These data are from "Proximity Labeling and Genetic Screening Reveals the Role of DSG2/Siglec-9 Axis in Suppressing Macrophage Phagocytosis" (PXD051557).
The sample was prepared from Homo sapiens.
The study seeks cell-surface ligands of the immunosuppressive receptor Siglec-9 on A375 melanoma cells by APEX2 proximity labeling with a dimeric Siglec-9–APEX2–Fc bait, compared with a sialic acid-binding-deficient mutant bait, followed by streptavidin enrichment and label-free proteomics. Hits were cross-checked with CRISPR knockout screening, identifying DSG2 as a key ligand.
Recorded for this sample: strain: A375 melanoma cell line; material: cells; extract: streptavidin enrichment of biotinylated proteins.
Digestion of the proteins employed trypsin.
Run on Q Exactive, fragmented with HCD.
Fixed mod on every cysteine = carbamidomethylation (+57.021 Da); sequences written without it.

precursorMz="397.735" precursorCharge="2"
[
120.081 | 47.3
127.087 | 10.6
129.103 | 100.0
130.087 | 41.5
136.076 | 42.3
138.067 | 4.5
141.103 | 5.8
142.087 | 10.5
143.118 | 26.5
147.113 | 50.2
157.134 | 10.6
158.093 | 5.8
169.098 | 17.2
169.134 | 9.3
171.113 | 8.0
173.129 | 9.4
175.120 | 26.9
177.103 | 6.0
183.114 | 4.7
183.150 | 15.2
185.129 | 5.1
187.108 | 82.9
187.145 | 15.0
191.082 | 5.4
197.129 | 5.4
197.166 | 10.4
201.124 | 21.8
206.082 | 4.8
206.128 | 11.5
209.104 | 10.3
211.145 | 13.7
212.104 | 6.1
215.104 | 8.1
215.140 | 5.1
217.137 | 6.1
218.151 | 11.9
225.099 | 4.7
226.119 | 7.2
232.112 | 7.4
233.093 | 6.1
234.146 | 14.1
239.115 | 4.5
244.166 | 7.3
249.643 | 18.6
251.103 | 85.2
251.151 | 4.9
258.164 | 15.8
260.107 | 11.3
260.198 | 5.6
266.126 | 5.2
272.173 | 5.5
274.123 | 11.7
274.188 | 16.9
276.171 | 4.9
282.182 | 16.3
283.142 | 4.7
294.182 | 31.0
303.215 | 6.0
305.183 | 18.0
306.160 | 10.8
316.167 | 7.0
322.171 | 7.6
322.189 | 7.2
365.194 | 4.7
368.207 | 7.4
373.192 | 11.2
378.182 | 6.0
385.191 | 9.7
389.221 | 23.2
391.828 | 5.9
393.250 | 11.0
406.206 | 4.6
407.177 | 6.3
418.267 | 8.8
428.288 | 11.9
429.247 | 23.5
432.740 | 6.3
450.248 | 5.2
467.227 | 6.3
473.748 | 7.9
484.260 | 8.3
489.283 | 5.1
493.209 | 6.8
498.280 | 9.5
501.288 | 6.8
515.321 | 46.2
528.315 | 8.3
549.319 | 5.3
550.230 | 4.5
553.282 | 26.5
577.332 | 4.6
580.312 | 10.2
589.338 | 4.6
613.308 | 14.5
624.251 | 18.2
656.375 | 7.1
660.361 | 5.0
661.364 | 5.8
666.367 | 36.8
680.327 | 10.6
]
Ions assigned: 147.113 y1 +K, 294.182 y2 +F, 666.367 y6, 501.288 b5, 129.103 y1-H2O, 130.087 y1-NH3, 276.171 y2-H2O, 484.260 b5-NH3, 316.167 b6-NH3 2+, 389.221 prec-NH3 2+, 120.081 imm(F)
Candidate sequences:
1. KMIGAFK, 0.80
2. something else, 0.20
Neutral mass: 793.455 Da